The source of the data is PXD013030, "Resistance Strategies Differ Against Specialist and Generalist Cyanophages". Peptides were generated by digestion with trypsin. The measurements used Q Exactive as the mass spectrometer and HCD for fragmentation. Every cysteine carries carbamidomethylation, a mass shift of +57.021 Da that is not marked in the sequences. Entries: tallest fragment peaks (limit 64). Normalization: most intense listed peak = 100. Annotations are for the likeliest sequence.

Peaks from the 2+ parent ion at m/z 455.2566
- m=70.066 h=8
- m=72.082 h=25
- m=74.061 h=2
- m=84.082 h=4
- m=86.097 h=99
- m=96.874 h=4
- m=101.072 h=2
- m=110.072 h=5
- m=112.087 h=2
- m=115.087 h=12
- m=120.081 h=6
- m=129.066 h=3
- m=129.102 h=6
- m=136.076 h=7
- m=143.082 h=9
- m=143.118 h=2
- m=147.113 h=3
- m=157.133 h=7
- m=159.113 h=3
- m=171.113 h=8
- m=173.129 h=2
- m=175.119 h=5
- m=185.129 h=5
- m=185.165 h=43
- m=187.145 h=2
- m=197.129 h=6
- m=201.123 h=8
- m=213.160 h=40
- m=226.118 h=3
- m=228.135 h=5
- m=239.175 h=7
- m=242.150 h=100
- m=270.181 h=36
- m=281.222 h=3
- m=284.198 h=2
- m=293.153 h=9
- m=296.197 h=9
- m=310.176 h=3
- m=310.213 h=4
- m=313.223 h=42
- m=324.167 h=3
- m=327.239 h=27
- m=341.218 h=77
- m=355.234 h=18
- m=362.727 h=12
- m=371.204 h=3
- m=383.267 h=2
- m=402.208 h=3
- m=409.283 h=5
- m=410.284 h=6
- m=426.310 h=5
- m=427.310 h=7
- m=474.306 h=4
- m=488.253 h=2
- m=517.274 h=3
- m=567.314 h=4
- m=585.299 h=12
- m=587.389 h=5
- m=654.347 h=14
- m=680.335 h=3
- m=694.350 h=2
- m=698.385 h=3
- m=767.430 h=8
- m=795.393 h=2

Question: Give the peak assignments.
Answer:
  147.11 y1 +K
  310.18 y2 +Y
  567.31 y5 +SGL
  654.35 y6 +S
  767.43 y7 +I
  143.08 b2 +AA
  129.10 y1-H2O
  293.15 y2-NH3
  115.09 a2
  84.08 immonium K-NH3
  86.10 immonium L/I
  136.08 immonium Y

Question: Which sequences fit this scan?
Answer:
  AAISSGLYK [98%]